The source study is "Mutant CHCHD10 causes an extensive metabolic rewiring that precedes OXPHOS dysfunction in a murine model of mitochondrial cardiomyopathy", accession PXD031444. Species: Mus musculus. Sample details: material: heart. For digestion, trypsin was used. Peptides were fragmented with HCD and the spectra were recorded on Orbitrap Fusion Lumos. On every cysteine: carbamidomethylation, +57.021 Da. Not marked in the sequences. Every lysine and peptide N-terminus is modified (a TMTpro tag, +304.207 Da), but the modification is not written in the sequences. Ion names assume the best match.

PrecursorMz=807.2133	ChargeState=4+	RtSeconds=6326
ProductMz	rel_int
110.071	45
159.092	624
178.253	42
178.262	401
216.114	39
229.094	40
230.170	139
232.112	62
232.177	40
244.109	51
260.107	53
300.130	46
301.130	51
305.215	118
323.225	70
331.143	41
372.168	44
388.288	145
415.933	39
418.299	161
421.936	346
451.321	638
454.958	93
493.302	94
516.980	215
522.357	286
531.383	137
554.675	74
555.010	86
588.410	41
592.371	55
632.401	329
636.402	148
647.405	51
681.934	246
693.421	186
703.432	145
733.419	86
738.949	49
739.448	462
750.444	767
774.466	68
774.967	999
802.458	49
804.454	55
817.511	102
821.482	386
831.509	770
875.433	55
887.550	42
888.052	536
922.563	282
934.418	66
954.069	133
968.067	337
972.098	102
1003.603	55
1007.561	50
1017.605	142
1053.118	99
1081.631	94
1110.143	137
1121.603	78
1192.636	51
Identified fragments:
* 451.321 = y1
* 522.357 = y2
* 636.402 = y3
* 693.421 = y4
* 750.444 = y5
* 821.482 = y6
* 1007.561 = y7
* 1121.603 = y9
* 1192.636 = y10
* 418.299 = b1
* 531.383 = b2
* 588.410 = b3
* 703.432 = b4
* 632.401 = b6++
* 681.934 = b7++
* 739.448 = b8++
* 774.967 = b9++
* 831.509 = b10++
* 888.052 = b11++
* 968.067 = b12++
* 1017.605 = b13++
* 1053.118 = b14++
* 1081.631 = b15++
* 1110.143 = b16++
* 733.419 = y5-NH3
* 804.454 = y6-NH3
* 216.114 = int GW-CO
* 229.094 = int GGN
* 232.112 = int CV-CO
* 244.109 = int GW
* 260.107 = int CV
* 300.130 = int AGGN
* 301.130 = int GGW
* 331.143 = int CVA
* 372.168 = int AGGW
* 647.405 = int KVD
* 159.092 = imm W
* 305.215 = whole tag
Sequence: LLGDQKVDAILCVAGGWAGGNAK - very strong, 99%
Monoisotopic mass: 3224.8161 Da | Precursor error: +2.5 ppm | Source protein: Dihydropteridine reductase (Qdpr, Q8BVI4) | Organism: Mus musculus